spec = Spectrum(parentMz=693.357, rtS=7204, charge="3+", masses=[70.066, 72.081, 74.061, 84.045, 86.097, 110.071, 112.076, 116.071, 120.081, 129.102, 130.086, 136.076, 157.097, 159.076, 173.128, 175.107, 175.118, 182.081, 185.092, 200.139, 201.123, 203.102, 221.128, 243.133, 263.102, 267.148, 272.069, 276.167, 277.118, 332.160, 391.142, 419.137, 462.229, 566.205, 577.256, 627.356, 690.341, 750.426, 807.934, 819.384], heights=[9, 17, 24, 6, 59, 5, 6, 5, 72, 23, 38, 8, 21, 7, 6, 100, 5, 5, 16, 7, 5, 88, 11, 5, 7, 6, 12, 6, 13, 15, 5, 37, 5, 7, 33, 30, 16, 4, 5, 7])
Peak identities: 175.107 is a2, 203.102 is b2, 120.081 is imm(F), 86.097 is imm(L/I), 627.356 is y6, 74.061 is a1, 185.092 is b2-H2O, 332.160 is b3-H2O, 70.066 is imm(P), 200.139 is int AK, 263.102 is int FD, 175.118 is y1
First choice: TTFDDSMDLIAKLPNIAGR
Posterior probability: 0.60
Neutral mass: 2077.049 Da

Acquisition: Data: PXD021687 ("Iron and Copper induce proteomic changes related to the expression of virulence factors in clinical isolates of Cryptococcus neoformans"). Source species: Cryptococcus neoformans VNI. The study asks how combined iron and copper exposure changes the cytoplasmic proteome of two clinical isolates of Cryptococcus neoformans var. grubii VNI with high and low pathogenicity. Each isolate was grown in minimal medium with or without 50 µM iron plus 500 µM copper, in four biological replicates, and the conditions were compared by label-free quantitative proteomics. Experimental condition: strain: clinical isolate 2807 (VNI); material: cytoplasmic protein extract of yeast cells; medium: minimal medium. The sample was digested using trypsin. Instrument = Q Exactive HF.